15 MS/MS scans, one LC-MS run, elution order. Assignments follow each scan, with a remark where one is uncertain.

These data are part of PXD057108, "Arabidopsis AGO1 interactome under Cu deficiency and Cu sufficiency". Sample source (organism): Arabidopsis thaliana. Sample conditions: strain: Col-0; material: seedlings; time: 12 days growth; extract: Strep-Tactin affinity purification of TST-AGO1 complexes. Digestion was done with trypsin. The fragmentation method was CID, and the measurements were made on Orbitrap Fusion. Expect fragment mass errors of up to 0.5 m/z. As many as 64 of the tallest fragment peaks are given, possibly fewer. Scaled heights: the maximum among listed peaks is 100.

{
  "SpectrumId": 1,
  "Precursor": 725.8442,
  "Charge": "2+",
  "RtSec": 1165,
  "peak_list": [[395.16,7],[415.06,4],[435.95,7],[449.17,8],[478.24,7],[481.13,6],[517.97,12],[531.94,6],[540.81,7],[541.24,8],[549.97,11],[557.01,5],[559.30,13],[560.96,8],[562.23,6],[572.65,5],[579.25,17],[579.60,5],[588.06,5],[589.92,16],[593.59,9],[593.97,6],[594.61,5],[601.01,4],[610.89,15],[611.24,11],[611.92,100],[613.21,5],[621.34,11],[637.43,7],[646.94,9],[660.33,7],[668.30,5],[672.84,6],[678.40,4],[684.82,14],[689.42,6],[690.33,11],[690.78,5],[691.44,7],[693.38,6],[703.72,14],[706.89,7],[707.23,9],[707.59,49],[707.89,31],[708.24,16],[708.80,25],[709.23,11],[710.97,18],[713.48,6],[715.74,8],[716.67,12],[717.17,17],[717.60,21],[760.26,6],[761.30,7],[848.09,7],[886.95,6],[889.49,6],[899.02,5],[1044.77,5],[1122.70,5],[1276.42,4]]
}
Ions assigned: 517.97 (y4), 760.26 (y7), 889.49 (y8), 562.23 (b5), 1276.42 (b12), 717.17 (precursor-H2O++)
Peptide call: SFNGREGNAQSQR (fairly confident)
Precursor error: +2.0 ppm

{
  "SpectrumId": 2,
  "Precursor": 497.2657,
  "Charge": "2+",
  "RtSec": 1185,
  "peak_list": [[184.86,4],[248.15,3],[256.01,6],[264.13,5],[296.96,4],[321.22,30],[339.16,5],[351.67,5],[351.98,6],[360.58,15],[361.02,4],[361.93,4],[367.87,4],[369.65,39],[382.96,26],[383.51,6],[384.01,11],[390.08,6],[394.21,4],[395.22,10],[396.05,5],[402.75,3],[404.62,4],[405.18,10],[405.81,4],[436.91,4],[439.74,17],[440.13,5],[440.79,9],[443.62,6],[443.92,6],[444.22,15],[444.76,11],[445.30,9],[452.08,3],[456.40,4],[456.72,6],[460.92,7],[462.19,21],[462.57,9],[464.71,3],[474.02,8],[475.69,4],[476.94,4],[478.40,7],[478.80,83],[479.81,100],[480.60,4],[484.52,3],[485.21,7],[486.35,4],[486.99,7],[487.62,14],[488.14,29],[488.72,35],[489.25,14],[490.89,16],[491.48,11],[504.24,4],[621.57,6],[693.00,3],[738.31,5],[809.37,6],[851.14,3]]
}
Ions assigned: 504.24 (y5), 321.22 (y6++), 738.31 (y7), 369.65 (y7++), 809.37 (y8), 405.18 (y8++), 462.19 (a5), 488.72 (precursor-H2O++)
Peptide call: LAAPHGSANR (confident)
Precursor error: +1.7 ppm

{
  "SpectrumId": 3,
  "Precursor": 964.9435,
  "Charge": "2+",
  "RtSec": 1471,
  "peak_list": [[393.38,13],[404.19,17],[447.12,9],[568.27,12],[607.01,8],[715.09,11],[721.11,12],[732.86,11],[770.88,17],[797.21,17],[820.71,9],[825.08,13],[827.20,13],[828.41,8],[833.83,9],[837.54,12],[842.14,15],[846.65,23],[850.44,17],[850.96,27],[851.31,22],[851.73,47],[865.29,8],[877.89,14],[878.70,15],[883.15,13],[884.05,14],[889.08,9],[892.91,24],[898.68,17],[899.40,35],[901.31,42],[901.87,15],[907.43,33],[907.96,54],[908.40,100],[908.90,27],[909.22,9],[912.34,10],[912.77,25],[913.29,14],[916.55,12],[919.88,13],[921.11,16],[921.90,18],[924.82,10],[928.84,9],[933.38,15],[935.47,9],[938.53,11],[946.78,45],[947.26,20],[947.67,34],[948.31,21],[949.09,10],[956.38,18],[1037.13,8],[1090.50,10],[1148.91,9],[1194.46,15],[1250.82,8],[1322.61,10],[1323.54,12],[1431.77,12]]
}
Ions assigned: 404.19 (y3), 1322.61 (y10), 907.43 (y14++)
Peptide call: DTKFDRENQNYNEQK (fairly confident)
Precursor error: +3.3 ppm

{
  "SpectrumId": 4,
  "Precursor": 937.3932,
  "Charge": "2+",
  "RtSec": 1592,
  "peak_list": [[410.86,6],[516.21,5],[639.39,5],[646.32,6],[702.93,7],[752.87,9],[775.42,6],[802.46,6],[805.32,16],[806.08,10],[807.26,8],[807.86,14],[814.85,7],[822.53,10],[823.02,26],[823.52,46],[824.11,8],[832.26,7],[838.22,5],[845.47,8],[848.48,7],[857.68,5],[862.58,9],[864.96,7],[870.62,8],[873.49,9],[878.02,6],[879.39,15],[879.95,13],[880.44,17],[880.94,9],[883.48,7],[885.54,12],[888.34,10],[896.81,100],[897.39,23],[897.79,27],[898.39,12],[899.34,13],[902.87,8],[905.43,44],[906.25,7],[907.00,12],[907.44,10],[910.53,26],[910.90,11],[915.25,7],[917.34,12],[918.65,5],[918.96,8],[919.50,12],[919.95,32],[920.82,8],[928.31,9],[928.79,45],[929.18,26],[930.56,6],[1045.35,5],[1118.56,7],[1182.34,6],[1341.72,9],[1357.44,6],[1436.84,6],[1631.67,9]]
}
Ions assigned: 907.44 (y8), 1341.72 (y11), 807.86 (y13++), 873.49 (y14++), 1357.44 (b10), 516.21 (b4-NH3), 928.79 (precursor-H2O++)
Peptide call: QMIC(+57.02)C(+57.02)C(+57.02)NKM(+15.99)DATTPK (fairly confident)
Precursor error: +3.1 ppm

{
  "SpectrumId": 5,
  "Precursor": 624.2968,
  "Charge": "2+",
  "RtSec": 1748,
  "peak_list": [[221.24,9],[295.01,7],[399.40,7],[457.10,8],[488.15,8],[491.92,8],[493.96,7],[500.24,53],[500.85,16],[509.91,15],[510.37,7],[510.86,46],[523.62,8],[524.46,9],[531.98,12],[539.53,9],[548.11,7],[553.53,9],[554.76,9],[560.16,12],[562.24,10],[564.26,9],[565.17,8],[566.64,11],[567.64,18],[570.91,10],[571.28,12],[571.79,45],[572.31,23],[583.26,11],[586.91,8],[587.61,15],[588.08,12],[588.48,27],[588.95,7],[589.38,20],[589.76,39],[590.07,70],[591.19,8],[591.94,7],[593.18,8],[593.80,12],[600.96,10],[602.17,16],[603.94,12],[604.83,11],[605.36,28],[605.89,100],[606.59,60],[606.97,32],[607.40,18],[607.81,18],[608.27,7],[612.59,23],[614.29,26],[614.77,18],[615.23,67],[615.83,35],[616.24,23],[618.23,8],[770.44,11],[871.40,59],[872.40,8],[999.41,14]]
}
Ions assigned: 770.44 (y6), 871.40 (y7), 999.41 (y8), 500.24 (y8++), 493.96 (b8++), 548.11 (b5-NH3), 221.24 (a2), 615.23 (precursor-H2O++)
Peptide call: TFKTSC(+57.02)FNSR (confident)
Precursor error: +2.1 ppm

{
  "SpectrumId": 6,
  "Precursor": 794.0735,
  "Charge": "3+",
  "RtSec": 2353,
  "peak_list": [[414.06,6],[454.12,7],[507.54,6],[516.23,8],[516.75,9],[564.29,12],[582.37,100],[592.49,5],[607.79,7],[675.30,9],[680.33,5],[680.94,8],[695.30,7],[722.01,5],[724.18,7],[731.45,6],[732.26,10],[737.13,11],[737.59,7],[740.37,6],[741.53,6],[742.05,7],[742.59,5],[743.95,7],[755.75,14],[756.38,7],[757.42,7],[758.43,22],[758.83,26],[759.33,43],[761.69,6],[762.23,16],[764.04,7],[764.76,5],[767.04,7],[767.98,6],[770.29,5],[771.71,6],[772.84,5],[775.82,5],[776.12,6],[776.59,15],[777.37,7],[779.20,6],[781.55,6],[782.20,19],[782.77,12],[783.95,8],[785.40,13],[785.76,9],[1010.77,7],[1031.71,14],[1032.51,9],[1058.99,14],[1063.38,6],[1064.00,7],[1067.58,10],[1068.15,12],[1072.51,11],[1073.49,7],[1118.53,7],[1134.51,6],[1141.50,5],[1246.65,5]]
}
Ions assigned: 592.49 (y5), 1031.71 (y10), 516.23 (y10++), 1118.53 (y11), 1246.65 (y12), 1067.58 (y20++), 564.29 (b5), 1134.51 (b10), 675.30 (b12++), 1032.51 (y10 M+1)
Peptide call: VFDTTLRDGEQSPGATLTSKEK (fairly confident)
Precursor error: +2.9 ppm

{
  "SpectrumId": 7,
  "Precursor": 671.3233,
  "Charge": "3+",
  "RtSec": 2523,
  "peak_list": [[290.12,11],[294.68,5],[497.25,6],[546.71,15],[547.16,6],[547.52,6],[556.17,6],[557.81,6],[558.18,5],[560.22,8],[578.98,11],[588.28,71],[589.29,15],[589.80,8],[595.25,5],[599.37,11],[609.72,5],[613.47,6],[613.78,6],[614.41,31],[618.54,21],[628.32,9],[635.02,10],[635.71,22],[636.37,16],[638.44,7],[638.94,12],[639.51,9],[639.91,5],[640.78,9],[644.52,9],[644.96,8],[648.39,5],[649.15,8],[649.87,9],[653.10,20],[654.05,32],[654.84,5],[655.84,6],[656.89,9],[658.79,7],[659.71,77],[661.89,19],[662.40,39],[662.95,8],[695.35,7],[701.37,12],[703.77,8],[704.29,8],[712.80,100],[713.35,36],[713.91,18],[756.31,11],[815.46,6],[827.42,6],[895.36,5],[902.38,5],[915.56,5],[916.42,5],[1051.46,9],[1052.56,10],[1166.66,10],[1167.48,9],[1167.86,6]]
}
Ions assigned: 588.28 (y6), 294.68 (y6++), 701.37 (y7), 815.46 (y8), 902.38 (y9), 628.32 (y19+++), 895.36 (b8), 599.37 (b12++), 712.80 (b14++), 589.29 (y6 M+1)
Peptide call: (+42.01)-SNLHSSLNGSASNLPDGSGR (fairly confident)
Precursor error: +6.2 ppm

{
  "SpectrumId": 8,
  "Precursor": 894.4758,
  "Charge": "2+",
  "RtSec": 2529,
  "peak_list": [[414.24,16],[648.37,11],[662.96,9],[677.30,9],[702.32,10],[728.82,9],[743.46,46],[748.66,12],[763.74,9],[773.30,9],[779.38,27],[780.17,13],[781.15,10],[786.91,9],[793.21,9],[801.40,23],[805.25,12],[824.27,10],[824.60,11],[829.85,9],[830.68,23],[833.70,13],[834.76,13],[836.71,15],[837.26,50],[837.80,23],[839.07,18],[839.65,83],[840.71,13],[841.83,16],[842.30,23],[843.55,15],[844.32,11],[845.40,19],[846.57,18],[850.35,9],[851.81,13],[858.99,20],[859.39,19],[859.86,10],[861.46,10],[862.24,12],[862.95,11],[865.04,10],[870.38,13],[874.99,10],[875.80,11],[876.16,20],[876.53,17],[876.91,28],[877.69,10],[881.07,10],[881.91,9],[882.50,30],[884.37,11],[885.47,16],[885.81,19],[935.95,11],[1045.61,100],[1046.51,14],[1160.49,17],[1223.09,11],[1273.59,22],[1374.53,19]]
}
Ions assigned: 677.30 (y6), 1045.61 (y10), 1160.49 (y11), 1273.59 (y12), 1374.53 (y13), 801.40 (y15++), 414.24 (b4), 743.46 (b7), 885.47 (precursor-H2O++), 1046.51 (y10 M+1)
Peptide call: SVKVTIDPGVDNSDTLK (fairly confident)
Precursor error: +3.2 ppm | Protein's organism: Arabidopsis thaliana

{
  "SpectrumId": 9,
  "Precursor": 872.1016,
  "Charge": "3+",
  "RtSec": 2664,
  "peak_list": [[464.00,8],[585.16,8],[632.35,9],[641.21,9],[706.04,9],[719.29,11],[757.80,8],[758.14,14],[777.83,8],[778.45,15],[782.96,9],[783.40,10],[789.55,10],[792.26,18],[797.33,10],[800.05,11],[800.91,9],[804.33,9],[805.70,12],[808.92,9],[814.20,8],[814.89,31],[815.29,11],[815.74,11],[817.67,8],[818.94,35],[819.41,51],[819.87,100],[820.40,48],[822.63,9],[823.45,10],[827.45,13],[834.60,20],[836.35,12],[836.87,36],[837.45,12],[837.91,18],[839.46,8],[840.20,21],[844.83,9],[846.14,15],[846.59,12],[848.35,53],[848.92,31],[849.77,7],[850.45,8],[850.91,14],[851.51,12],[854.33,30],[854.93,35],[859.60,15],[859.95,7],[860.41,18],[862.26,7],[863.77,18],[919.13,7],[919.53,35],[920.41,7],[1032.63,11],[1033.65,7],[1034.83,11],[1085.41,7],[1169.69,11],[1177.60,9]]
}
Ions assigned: 632.35 (y6), 719.29 (y7), 848.35 (y8), 919.53 (y9), 1032.63 (y10), 1169.69 (y11), 585.16 (y11++), 819.87 (y15++), 814.89 (y21+++), 464.00 (b4), 848.92 (b14++), 814.20 (b22+++), 839.46 (b14-H2O++), 920.41 (y9 M+1), 1033.65 (y10 M+1)
Peptide call: GDQYLKDRLENIHIAESGPSESR (fairly confident)
Precursor error: +1.8 ppm

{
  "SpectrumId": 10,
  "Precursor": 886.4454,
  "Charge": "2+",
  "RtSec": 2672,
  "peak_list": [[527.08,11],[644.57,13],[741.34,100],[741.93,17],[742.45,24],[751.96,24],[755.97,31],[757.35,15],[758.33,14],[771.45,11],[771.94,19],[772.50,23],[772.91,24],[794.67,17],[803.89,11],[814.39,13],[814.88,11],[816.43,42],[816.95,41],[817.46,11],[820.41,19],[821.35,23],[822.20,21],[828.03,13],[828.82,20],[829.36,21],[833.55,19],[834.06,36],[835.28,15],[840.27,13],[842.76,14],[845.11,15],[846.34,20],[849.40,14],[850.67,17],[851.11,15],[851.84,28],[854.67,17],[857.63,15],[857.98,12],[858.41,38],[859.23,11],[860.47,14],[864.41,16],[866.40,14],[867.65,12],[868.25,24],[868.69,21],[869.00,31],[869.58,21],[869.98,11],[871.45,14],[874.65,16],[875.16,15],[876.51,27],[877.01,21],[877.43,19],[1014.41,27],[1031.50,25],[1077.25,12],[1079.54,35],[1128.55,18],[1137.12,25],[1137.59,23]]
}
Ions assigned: 741.34 (y7), 527.08 (b5), 821.35 (b7), 1031.50 (b9), 1128.55 (b10), 1014.41 (b9-NH3)
Peptide call: LNNQGFM(+15.99)PLPPPSSTR (fairly confident)
Precursor error: +2.2 ppm

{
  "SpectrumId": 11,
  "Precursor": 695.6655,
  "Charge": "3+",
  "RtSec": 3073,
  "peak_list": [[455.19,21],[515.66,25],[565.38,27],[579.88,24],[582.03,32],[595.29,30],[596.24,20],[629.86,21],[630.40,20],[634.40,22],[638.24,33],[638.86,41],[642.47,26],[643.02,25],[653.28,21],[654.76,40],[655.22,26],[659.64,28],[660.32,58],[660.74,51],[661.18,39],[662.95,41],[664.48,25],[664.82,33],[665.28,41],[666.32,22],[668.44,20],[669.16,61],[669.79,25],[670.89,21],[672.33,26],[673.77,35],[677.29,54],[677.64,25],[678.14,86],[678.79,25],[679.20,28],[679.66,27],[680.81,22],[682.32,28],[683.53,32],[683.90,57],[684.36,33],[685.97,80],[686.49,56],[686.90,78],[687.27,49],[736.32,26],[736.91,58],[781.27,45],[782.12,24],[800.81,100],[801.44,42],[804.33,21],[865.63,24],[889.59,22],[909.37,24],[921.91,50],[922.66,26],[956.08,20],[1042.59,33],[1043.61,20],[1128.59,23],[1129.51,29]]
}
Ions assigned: 595.29 (y4), 781.27 (y6), 909.37 (y7), 455.19 (y7++), 662.95 (y11++), 736.32 (y12++), 800.81 (y13++), 865.63 (y14++), 921.91 (y15++), 956.08 (b16++), 579.88 (b10-H2O++), 672.33 (b12-H2O++), 782.12 (y6 M+1)
Peptide call: ELLEEFSKAEQGEYEQR (confident)
Precursor error: +2.3 ppm

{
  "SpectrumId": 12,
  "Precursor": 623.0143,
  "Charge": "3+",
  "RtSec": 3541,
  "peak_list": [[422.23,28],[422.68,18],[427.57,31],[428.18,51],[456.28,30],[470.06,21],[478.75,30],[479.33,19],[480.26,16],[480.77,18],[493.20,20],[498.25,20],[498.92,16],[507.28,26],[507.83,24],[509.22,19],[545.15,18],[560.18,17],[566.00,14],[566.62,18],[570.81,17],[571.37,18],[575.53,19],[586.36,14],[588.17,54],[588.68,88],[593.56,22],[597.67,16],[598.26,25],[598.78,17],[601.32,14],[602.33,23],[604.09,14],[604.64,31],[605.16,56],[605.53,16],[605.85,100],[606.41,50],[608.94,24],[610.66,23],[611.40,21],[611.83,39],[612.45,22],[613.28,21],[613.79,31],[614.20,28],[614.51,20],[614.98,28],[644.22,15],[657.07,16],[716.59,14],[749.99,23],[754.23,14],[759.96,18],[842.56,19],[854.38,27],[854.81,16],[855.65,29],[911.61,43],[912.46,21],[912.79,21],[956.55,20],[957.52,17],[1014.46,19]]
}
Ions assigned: 545.15 (y5), 644.22 (y6), 854.38 (y8), 911.61 (y9), 456.28 (y9++), 605.85 (y12++), 422.23 (b8++), 956.55 (b9), 478.75 (b9++), 507.28 (b10++), 612.45 (b12++), 912.46 (y9 M+1)
Peptide call: IGRDSQDALGPLVDVALK (fairly confident)
Precursor error: -0.0 ppm

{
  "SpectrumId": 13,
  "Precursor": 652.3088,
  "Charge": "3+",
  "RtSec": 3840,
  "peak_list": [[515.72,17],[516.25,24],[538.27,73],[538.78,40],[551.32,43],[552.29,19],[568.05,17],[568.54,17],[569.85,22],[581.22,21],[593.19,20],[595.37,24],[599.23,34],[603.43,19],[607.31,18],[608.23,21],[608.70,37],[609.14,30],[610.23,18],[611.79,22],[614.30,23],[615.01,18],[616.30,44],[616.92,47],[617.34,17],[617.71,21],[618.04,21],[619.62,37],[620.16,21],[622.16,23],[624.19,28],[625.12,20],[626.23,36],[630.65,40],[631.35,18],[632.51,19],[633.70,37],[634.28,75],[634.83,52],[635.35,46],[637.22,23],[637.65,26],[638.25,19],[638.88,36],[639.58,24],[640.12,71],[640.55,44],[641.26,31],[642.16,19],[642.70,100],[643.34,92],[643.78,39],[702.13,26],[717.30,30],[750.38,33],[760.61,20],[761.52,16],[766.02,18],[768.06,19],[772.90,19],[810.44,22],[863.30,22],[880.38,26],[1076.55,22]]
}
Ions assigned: 750.38 (y6), 538.27 (y9++), 619.62 (y10++), 717.30 (b8), 880.38 (b9), 1076.55 (b11), 603.43 (b12++)
Peptide call: ETSAGGDVYPVEPFFDPK (fairly confident)
Precursor error: +2.5 ppm

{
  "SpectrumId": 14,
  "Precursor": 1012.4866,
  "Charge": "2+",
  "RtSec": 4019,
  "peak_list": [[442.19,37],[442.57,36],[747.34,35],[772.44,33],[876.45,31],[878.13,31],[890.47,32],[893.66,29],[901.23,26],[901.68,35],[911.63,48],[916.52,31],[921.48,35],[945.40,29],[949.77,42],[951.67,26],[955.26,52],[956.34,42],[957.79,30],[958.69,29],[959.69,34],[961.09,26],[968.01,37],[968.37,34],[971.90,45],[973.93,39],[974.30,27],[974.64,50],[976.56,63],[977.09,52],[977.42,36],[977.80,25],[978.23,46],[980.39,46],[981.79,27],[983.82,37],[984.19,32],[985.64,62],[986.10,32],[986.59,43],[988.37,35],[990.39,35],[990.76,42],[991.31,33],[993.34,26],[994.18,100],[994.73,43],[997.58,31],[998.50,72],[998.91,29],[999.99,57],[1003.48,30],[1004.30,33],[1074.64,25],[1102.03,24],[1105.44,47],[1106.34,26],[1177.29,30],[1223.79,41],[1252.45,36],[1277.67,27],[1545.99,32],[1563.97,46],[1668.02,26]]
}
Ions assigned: 747.34 (y6), 876.45 (y7), 1004.30 (y9), 1105.44 (y10), 1252.45 (y11), 772.44 (b7), 1277.67 (b12), 901.23 (b8-H2O), 1003.48 (precursor-H2O++), 1106.34 (y10 M+1)
Peptide call: IAEETDLFTGAELEGLC(+57.02)R (fairly confident)
Precursor error: +0.9 ppm

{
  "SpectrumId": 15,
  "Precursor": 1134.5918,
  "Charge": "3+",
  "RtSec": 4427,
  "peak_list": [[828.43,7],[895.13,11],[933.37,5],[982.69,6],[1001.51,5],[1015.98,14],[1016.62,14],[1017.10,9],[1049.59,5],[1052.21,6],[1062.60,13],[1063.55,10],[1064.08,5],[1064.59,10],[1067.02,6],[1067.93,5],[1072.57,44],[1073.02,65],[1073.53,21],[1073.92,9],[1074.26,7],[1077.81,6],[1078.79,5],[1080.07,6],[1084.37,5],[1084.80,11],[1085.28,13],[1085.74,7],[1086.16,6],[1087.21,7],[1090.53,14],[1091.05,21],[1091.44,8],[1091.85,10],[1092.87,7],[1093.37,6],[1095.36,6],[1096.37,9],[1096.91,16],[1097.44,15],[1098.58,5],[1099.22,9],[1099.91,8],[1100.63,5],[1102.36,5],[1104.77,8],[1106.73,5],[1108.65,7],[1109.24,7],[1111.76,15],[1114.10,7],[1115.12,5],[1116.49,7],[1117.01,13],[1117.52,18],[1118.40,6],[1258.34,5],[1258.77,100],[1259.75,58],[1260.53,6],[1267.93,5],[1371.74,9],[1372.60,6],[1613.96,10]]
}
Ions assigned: 1062.60 (y10), 1258.77 (y12), 1371.74 (y13), 1613.96 (y16), 1096.37 (y30+++), 982.69 (b9), 895.13 (b15++), 1015.98 (b18++), 1073.02 (b19++), 828.43 (y8-H2O), 1063.55 (y10 M+1), 1259.75 (y12 M+1), 1372.60 (y13 M+1)
Peptide call: DIVKEGQVLC(+57.02)YIEQLGGQIPVESDVSGEIVK (tentative)